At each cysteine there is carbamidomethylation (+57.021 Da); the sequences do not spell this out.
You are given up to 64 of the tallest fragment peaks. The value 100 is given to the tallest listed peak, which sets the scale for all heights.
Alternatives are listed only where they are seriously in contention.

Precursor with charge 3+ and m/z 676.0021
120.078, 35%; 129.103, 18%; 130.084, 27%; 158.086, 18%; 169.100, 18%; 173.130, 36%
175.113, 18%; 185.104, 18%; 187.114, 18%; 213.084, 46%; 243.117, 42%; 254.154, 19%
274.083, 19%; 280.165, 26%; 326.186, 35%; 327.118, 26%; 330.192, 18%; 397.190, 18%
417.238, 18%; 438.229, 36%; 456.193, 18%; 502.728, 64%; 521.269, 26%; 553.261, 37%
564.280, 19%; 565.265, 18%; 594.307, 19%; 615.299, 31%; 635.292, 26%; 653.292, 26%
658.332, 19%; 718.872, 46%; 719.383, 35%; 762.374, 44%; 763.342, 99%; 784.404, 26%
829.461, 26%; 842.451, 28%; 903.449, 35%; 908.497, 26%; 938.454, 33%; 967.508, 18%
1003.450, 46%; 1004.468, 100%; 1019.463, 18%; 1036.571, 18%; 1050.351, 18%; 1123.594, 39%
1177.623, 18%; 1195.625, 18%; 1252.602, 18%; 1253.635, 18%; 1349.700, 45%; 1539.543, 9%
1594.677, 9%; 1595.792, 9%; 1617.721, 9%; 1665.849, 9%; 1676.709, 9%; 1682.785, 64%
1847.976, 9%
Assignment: (ac)-TSLDMSPESKKQVDGFSK (very strong)
Chemical formula: C86H140N22O32S
Explained intensity: 33%
Bond coverage: 9 of 17
Protein: Proteasome activator complex subunit 1 (LOC109085100, A0A8C2FNZ4)
Species: Cyprinus carpio
Neutral mass: 2024.984 Da
Matched peaks: 120.078 [imm. F], 129.103 [y1-H2O], 130.084 [y1-NH3], 213.084 [b2-H2O], 438.229 [y4], 553.261 [y5], 615.299 [b11-NH3++], 635.292 [y6-NH3], 718.872 [y13++], 762.374 [y7-H2O], 784.404 [y14++], 908.497 [y8], 1036.571 [y9], 1123.594 [y10], 1349.700 [y12], 1682.785 [y15]

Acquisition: The biological source of the sample is Cyprinus carpio. Experimental condition: material: skin mucus; treatment: Ichthyophthirius multifiliis exposure by cohabitation; time: 9 days post-exposure; group: exposed 9 days. Proteolysis: trypsin. The experiment used TripleTOF 5600 as its mass spectrometer.